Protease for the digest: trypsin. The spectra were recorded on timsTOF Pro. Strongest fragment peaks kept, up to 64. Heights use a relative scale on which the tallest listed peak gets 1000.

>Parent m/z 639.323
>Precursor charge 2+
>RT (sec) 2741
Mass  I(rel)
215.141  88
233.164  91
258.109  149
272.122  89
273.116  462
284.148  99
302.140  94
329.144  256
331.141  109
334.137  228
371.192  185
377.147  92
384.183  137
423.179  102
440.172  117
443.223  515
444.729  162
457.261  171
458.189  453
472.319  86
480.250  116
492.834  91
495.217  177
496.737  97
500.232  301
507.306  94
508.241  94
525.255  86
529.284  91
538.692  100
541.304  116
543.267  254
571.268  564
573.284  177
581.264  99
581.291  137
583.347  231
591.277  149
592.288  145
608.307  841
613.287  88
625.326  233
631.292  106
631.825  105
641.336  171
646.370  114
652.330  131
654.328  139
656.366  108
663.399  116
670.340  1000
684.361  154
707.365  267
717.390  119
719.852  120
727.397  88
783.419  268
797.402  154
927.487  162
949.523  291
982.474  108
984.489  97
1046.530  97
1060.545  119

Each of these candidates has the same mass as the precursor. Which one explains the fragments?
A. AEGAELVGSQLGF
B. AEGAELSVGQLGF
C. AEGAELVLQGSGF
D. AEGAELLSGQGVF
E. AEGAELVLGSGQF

Choose E, AEGAELVLGSGQF. Count of matched b and y ions: 7 for A, 5 for B, 9 for C, 6 for D and 11 for E.

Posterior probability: 99%
What each peak is: b3 at 258.109; internal SGQ at 273.116; b4 at 329.144; y3-NH3 at 334.137; internal GAEL at 371.192; b5-H2O at 440.172; b5 at 458.189; y5 at 495.217; b6 at 571.268; y6-NH3 at 591.277; y6 at 608.307; b7-H2O at 652.330; b7 at 670.340; y7 at 707.365; b8 at 783.419; b10 at 927.487; b11 at 984.489; y11-NH3 at 1060.545